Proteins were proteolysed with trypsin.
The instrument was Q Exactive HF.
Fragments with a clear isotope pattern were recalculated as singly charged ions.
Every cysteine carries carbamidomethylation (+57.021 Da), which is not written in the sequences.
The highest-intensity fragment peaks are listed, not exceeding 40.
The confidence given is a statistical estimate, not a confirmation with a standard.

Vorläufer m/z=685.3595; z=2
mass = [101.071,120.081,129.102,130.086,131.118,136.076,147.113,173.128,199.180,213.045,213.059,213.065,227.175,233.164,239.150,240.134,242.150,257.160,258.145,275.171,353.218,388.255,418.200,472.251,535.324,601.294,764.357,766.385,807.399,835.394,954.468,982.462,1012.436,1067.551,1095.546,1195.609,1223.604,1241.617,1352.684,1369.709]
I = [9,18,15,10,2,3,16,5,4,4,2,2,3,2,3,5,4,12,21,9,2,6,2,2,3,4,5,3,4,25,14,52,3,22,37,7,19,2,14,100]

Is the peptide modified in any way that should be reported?
None to report.

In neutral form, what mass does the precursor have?
Multiplying (m/z − 1.00728) by 2 gives a neutral mass of 1368.704 Da.

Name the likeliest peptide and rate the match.
SIRDEYAFLQK - high, 99%

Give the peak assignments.
101.071 (immonium Q), 120.081 (immonium F), 129.102 (y1-H2O), 130.086 (y1-NH3), 136.076 (immonium Y), 147.113 (y1), 173.128 (a2), 242.150 (int. LQ), 257.160 (y2-H2O), 258.145 (y2-NH3), 275.171 (y2), 388.255 (y3), 418.200 (b7++), 472.251 (b4), 535.324 (y4), 601.294 (b5), 764.357 (b6), 807.399 (a7), 835.394 (b7), 954.468 (a8), 982.462 (b8), 1067.551 (a9), 1095.546 (b9), 1195.609 (a10), 1223.604 (b10), 1369.709 (prec)

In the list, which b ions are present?
b4, b5, b6, b7, b8, b9 and b10.

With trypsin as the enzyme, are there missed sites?
Number missed: 1, directly after R3.

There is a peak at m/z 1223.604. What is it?
The identity of the m/z 1223.604 peak is b10: the first 10 residues (SIRDEYAFLQ), charge 1+.